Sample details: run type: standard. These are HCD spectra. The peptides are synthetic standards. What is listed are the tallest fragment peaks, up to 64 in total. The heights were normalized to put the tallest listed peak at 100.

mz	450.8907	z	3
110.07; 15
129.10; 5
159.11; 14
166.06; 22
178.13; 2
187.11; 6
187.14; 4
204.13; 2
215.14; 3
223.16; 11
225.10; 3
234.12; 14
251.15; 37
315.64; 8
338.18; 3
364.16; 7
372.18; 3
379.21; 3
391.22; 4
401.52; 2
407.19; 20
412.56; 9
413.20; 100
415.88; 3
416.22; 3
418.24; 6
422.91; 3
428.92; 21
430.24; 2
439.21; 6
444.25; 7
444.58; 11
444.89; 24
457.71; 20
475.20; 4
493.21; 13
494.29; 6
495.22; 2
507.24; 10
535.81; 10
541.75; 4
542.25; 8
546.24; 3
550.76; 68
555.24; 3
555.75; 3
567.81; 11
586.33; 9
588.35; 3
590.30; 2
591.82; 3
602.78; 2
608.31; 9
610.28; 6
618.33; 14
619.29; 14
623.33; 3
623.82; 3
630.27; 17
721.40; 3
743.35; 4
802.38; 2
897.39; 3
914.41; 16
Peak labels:
| m/z | ion |
|---|---|
| 204.13 | y2 +GK |
| 364.16 | y3 +C[+57.0215] |
| 493.21 | y4 +E |
| 630.27 | y5 +H |
| 315.64 | y5(2+) |
| 743.35 | y6 +L |
| 372.18 | y6(2+) |
| 914.41 | y8 +GN |
| 457.71 | y8(2+) |
| 507.24 | y9(2+) +V |
| 550.76 | y10(2+) +S |
| 619.29 | y11(2+) +H |
| 413.20 | y11(3+) |
| 251.15 | b2 +IH |
| 338.18 | b3 +S |
| 608.31 | b6 +VGN |
| 721.40 | b7 +L |
| 602.78 | b11(2+) |
| 129.10 | y1-H2O |
| 187.11 | y2-NH3 |
| 475.20 | y4-H2O |
| 897.39 | y8-NH3 |
| 541.75 | y10-H2O(2+) |
| 542.25 | y10-NH3(2+) |
| 610.28 | y11-H2O(2+) |
| 590.30 | b6-H2O |
| 223.16 | a2 |
| 444.89 | p-H2O(3+) |
| 225.10 | int(HS) |
| 110.07 | H immonium |
Candidates, best first: {"IHSVGNLHEC[+57.0215]GK": "99%"}
Chemical formula: C56H91N19O18S | Share of listed intensity explained: 64% | Cleavages seen: 10 of 11 | Observed mass: 1349.650 Da